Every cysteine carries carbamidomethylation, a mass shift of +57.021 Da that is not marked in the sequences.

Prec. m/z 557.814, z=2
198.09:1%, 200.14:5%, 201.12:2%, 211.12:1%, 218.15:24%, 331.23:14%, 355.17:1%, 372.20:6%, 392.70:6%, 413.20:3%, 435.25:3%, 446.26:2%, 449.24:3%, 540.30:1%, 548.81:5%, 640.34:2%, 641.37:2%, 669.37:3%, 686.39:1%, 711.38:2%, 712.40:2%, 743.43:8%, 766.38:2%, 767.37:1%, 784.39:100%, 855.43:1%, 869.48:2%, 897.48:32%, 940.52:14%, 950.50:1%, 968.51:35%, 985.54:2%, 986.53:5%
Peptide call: GSARPSLDIAK [confident, 99%]
Elemental formula: C47H83N15O16; Calculated monoisotopic mass: 1113.6142 Da; Bond coverage: 5 of 10; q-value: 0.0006; Protein: Putative lipid-binding protein (CTHT_0056130, G0SC68); Residues: 903-913; Precursor neutral mass: 1113.613 Da
Fragment ions: 198.09 b3-H2O; 200.14 y2-H2O; 201.12 y2-NH3; 218.15 y2; 331.23 y3; 355.17 b4-NH3; 372.20 b4; 392.70 b8^2; 413.20 PSLD internal; 446.26 y4; 449.24 b9^2; 548.81 parent-H2O^2; 641.37 a7; 669.37 b7; 743.43 y7; 766.38 b8-H2O; 767.37 b8-NH3; 784.39 b8; 869.48 a9; 897.48 b9; 940.52 a10; 950.50 b10-H2O; 968.51 b10

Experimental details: Taxonomy: Thermochaetoides thermophila. Conditions of this sample: material: purified mitochondrial complex I. Protease used: trypsin. Run on Orbitrap Fusion Lumos, fragmented with HCD.